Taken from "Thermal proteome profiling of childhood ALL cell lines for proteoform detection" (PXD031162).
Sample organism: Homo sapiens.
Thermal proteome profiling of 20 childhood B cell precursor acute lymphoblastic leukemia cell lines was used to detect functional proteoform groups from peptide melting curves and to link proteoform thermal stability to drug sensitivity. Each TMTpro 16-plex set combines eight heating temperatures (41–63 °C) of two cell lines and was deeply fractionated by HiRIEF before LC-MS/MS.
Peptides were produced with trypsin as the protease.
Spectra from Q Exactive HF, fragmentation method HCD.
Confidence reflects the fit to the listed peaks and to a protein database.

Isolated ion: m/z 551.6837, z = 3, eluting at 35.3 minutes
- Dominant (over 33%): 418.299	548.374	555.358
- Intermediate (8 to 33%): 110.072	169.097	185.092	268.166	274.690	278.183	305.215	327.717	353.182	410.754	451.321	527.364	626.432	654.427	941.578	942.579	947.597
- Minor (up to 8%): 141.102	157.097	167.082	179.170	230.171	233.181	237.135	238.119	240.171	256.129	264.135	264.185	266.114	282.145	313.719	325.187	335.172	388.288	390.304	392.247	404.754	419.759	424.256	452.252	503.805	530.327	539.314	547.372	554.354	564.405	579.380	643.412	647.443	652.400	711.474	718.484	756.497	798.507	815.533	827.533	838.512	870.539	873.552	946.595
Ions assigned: 451.321 (y1), 548.374 (y2), 274.690 (y2++), 647.443 (y3), 718.484 (y4), 815.533 (y5), 418.299 (b1), 555.358 (b2), 278.183 (b2++), 654.427 (b3), 327.717 (b3++), 838.512 (b5), 419.759 (b5++), 503.805 (b7++), 798.507 (y5-NH3), 410.754 (b5-H2O++), 390.304 (a1), 527.364 (a2), 626.432 (a3), 141.102 (PA-CO internal), 157.097 (PS-CO internal), 167.082 (PS-H2O internal), 169.097 (PA internal), 185.092 (PS internal), 237.135 (HV internal), 238.119 (SPA-H2O internal), 256.129 (SPA internal), 264.135 (PSP-H2O internal), 268.166 (PAV internal), 282.145 (PSP internal), 353.182 (PSPA internal), 452.252 (PSPAV internal), 110.072 (immonium H), 305.215 (whole tag)
What it could be:
  (tmtpro)-IHVPSPAVPK(tmtpro) (prob. 99%)
PTMs: a TMTpro tag on the N-terminus and a TMTpro tag on K10 | Chemical formula: C65[13C]14H131N15[15N]4O18 | Calculated mass: 1652.0271 Da | Precursor error: +1.3 ppm | Intensity explained: 79% | Bond coverage: 8 of 9 | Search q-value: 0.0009 | Cleavage: one end was not made by the enzyme | Order taken from the database: P4-S5